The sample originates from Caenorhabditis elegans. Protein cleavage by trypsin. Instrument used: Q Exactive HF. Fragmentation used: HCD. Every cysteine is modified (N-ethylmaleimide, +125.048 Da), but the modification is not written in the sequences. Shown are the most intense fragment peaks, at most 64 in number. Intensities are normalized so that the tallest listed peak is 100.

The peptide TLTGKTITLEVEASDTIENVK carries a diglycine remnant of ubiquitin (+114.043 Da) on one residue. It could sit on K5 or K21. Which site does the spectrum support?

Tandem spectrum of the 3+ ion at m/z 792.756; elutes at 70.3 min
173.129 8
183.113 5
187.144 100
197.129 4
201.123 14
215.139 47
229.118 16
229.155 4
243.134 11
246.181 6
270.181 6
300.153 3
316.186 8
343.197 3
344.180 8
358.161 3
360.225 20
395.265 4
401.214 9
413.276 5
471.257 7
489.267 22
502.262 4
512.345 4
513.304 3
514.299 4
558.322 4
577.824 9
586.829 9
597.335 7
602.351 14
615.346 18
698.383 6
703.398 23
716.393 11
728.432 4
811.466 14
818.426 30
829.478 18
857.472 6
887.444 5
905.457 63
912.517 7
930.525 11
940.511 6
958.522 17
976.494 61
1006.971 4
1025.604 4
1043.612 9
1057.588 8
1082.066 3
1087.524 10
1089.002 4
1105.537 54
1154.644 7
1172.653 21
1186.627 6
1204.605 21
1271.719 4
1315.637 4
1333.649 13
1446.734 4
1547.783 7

It is K5, and not K21, that fits y8 at 905.457, y9 at 976.494 and y10 at 1105.537. Site assignment: K5 (TLTGK[+114.0429]TITLEVEASDTIENVK).

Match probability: 0.99
Labelled peaks:
* 187.144 = a2
* 197.129 = b2-H2O
* 201.123 = internal-EV-CO
* 215.139 = b2
* 229.118 = internal-EV
* 229.155 = y2-NH3
* 243.134 = internal-LE
* 246.181 = y2
* 300.153 = internal-VEA
* 316.186 = b3
* 343.197 = y3-NH3
* 344.180 = internal-TLE
* 358.161 = internal-EVE
* 360.225 = y3
* 401.214 = internal-TGK[+114.0429]
* 471.257 = y4-H2O
* 489.267 = y4
* 502.262 = internal-TGK[+114.0429]T
* 513.304 = b9-H2O++
* 514.299 = internal-LTGK[+114.0429]
* 558.322 = internal-K[+114.0429]TIT
* 577.824 = b10-H2O++
* 586.829 = b10++
* 597.335 = b5-H2O
* 602.351 = y5
* 615.346 = b5
* 698.383 = b6-H2O
* 703.398 = y6
* 716.393 = b6
* 811.466 = b7-H2O
* 818.426 = y7
* 829.478 = b7
* 887.444 = y8-H2O
* 905.457 = y8
* 912.517 = b8-H2O
* 930.525 = b8
* 976.494 = y9
* 1025.604 = b9-H2O
* 1043.612 = b9
* 1087.524 = y10-H2O
* 1105.537 = y10
* 1154.644 = b10-H2O
* 1172.653 = b10
* 1204.605 = y11
* 1271.719 = b11
* 1315.637 = y12-H2O
* 1333.649 = y12
* 1446.734 = y13
* 1547.783 = y14